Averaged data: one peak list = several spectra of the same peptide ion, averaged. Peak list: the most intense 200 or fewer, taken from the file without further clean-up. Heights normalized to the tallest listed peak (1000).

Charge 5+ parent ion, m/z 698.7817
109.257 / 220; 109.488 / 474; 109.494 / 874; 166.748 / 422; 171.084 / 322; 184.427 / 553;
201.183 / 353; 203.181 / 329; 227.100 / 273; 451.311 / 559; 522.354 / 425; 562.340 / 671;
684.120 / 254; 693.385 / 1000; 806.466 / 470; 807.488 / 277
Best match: (itraq8)-VTGMLLEMDQTEVLHLLESPEALNAK(itraq8), 60%
Labelled peaks: 451.311 [y1]; 522.354 [y2]; 562.340 [b3]; 693.385 [b4]; 806.466 [b5]; 227.100 [int PE]

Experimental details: organism=Arabidopsis thaliana. Fragmentation used: HCD.